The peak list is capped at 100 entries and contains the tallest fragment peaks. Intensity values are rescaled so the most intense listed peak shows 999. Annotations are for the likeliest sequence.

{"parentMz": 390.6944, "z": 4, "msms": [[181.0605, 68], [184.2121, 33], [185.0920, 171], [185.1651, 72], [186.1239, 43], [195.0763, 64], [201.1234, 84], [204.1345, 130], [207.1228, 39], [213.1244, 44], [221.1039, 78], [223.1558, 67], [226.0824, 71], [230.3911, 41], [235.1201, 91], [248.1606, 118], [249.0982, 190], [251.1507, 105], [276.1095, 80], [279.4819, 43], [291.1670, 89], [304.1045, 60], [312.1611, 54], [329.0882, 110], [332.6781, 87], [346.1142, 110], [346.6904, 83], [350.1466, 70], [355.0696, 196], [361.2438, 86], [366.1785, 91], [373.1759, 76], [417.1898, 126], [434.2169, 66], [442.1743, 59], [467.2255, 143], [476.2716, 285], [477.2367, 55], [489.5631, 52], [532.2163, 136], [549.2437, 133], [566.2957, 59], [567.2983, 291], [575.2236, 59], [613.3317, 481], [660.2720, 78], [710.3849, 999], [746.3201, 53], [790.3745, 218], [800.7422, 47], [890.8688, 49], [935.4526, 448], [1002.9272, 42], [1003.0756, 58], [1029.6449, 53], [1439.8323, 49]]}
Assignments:
248.1606: y2
361.2438: y3
476.2716: y4
613.3317: y5
710.3849: y6
346.6904: y6-18^2+
935.4526: y8-17
226.0824: b2-17
350.1466: internal PHD
366.1785: internal HLD
467.2255: internal HDLT
Proposed sequence: NQHLDQNPHDLTK [fairly confident]
Elemental formula: C65H102N22O23
Monoisotopic mass: 1558.7488 Da
Mass error: -0.2 ppm
Explained intensity: 42%
Bonds covered: 5 of 12
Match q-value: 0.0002
From protein: Pre-rRNA-processing protein IPI1 (IPI1, P38803)
Residues: 45-57
Order taken from the database: N1-N7, T12-K13

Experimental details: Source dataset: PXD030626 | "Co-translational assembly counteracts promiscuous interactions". Organism(s): Saccharomyces cerevisiae. Recorded for this sample: material: affinity pull-down eluate. Enzymatic digestion was performed using trypsin. For these measurements the instrument was Orbitrap Fusion Lumos. Charge deconvolution was applied to those fragments whose charge was readable.